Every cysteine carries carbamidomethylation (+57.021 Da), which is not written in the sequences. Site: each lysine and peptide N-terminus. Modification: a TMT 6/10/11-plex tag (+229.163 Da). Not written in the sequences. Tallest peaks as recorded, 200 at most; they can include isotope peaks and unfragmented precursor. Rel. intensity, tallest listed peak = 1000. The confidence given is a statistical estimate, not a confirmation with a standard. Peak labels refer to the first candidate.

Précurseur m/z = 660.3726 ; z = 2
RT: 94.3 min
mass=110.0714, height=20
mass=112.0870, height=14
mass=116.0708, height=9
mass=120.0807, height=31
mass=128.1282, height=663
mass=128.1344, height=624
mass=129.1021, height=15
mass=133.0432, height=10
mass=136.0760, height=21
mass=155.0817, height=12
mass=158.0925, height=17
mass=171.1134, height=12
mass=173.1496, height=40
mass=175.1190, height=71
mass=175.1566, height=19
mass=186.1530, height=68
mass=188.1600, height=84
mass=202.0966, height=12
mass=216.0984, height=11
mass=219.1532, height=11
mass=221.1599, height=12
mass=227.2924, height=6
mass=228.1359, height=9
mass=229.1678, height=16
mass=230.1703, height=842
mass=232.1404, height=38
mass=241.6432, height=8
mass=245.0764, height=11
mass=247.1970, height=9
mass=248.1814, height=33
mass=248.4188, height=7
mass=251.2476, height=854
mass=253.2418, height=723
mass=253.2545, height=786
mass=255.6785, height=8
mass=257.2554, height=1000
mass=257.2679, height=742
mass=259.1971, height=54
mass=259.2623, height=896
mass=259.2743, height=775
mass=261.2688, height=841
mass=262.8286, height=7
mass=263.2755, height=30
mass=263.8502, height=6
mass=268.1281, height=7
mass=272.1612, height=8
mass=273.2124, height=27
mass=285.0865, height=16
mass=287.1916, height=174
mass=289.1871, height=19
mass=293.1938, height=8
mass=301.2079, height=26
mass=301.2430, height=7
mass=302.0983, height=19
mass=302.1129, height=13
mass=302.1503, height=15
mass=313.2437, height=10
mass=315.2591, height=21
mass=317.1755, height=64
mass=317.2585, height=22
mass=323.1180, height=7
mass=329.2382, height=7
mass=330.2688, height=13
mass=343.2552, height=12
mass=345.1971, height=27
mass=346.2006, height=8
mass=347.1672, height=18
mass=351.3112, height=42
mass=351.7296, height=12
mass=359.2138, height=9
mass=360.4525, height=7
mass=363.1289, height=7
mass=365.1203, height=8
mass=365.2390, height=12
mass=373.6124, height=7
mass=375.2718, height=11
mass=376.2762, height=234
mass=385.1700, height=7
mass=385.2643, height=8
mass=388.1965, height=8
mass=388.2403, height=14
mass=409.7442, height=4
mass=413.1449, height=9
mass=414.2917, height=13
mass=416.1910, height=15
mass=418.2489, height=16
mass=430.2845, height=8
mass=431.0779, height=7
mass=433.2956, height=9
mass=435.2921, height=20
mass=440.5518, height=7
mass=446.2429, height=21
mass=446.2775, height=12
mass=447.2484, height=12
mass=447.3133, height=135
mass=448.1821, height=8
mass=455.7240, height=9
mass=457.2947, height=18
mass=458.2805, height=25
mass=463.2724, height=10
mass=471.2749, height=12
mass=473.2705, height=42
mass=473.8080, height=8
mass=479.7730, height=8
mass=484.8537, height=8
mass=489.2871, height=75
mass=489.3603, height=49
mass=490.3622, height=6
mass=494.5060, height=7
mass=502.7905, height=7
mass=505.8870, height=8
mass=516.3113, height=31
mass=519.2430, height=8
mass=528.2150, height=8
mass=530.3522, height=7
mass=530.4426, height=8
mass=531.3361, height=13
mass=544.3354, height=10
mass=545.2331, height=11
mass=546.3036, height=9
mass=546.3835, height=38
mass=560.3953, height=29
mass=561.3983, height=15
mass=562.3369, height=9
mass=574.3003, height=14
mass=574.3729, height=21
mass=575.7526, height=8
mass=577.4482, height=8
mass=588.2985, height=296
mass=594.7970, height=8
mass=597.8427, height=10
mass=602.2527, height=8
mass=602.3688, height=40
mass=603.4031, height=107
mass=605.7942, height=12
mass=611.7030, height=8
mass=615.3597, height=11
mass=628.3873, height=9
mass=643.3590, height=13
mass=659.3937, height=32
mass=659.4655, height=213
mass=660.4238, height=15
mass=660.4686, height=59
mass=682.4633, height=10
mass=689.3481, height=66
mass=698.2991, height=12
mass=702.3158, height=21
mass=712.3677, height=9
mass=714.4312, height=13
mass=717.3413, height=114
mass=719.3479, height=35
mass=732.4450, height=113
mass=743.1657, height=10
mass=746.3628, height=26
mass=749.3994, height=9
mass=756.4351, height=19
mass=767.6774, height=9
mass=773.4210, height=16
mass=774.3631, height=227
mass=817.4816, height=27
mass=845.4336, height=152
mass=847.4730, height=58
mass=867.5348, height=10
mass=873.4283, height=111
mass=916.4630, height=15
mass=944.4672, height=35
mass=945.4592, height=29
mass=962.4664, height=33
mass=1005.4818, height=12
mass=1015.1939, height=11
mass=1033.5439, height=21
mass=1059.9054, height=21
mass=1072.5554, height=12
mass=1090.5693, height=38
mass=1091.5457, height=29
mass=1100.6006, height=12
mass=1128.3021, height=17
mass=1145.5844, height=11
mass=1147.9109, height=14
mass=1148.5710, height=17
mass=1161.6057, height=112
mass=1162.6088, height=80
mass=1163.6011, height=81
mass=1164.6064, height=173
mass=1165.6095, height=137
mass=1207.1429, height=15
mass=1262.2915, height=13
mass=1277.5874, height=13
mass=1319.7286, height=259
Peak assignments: 376.2762 = y1 +K | 447.3133 = y2 +A | 546.3835 = y3 +V | 603.4031 = y4 +G | 732.4450 = y5 +E | 847.4730 = y6 +D | 1033.5439 = y7 +W | 287.1916 = b1 +G | 473.2705 = b2 +W | 588.2985 = b3 +D | 717.3413 = b4 +E | 774.3631 = b5 +G | 873.4283 = b6 +V | 944.4672 = b7 +A | 430.2845 = y2-NH3 | 714.4312 = y5-H2O | 259.1971 = a1 | 689.3481 = a4 | 746.3628 = a5 | 845.4336 = a6 | 1319.7286 = parent | 230.1703 = cleaved tag | 128.1282 = tag reporter | 128.1344 = tag reporter
Rank 1: GWDEGVAK
Estimated confidence: 99%
Modified residues: only the fixed ones
Error: +1.5 ppm
Protein: peptidylprolyl isomerase (MGAL_10B058878, A0A8B6FDL4)
Taxon: Mytilus galloprovincialis
Observed mass: 1318.731 Da

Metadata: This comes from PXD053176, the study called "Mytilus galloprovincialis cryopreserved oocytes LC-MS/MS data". organism=Mytilus galloprovincialis. The sample: material: oocytes; multiplexed conditions: seawater control, DMSO 1.5 M, ethylene glycol 1.5 M, each cryoprotectant with flash freezing or monitored slow freezing; fraction: 4. Cleavage enzyme: trypsin. Source instrument: LTQ Orbitrap Elite.